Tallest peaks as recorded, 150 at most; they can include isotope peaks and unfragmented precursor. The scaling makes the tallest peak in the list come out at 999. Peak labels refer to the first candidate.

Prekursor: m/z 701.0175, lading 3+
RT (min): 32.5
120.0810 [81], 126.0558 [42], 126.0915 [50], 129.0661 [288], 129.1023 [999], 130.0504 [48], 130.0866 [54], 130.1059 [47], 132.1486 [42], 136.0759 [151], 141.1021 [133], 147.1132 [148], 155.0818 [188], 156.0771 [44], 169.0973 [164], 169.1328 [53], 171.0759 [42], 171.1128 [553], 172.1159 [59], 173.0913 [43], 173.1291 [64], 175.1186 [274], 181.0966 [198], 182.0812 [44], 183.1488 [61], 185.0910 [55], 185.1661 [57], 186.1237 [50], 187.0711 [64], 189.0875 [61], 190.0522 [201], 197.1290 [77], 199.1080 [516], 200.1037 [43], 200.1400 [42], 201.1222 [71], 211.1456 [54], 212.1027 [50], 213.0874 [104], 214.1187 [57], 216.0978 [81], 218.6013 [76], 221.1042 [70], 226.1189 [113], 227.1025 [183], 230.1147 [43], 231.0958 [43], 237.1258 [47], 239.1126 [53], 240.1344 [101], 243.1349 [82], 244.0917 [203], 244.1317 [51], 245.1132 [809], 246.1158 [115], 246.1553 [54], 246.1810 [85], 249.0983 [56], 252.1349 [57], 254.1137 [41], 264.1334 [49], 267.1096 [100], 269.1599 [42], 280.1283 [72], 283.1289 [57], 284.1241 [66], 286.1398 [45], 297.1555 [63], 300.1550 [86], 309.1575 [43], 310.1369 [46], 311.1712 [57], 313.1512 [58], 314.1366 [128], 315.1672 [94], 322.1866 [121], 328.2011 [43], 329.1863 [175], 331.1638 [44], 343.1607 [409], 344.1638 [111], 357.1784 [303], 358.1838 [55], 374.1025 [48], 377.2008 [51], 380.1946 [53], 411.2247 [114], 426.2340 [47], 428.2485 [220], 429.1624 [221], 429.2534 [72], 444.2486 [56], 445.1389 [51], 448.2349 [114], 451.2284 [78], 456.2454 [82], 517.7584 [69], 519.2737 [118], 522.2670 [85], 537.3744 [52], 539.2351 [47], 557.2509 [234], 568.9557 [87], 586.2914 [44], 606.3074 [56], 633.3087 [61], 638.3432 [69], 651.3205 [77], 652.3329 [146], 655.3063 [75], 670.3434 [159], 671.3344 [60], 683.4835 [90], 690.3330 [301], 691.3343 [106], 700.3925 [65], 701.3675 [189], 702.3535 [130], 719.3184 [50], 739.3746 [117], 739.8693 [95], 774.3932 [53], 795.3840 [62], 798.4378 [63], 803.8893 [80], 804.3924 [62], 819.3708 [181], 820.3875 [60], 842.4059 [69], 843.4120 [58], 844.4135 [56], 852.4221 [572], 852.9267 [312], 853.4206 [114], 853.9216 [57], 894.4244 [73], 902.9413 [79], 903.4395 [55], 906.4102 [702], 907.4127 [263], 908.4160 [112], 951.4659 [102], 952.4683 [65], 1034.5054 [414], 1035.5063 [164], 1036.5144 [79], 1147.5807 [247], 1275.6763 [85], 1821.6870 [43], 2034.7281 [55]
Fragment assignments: 129.0661 -> b2, 175.1186 -> y1, 200.1037 -> b3, 226.1189 -> int GAP, 246.1553 -> y2, 269.1599 -> a4, 297.1555 -> b4, 314.1366 -> int PES, 377.2008 -> y3, 380.1946 -> b5-H2O, 429.1624 -> int PESD, 448.2349 -> y4, 517.7584 -> y10^2, 519.2737 -> y5, 633.3087 -> y6, 638.3432 -> y12^2, 670.3434 -> int PESDKL, 690.3330 -> y7, 691.3343 -> y7 M+1, 739.3746 -> y14^2, 795.3840 -> y15-NH3^2, 803.8893 -> y15^2, 804.3924 -> y15^2 M+1, 819.3708 -> y8, 852.4221 -> y16^2, 852.9267 -> y16^2 M+1, 853.4206 -> y16^2 M+2, 853.9216 -> y16^2 M+3, 894.4244 -> y17-NH3^2, 902.9413 -> y17^2, 903.4395 -> y17^2 M+1, 906.4102 -> y9, 907.4127 -> y9 M+1, 908.4160 -> y9 M+2, 951.4659 -> y18^2, 1034.5054 -> y10, 1035.5063 -> y10 M+1, 1036.5144 -> y10 M+2, 1147.5807 -> y11, 1275.6763 -> y12
Best match: AGAPTPESDKLKSEGNAAMAR, probability 99%
Modified residues: none
Error: +1.8 ppm
Intensity explained: 35%
Order taken from the database: A1-G2, S8-D9

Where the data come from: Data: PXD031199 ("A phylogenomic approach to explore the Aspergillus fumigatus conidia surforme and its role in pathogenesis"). Recorded for this sample: material: conidial surface peptides (trypsin shaving); medium: potato dextrose agar. Peptides were produced with trypsin as the protease. The peptides were measured on Q Exactive HF.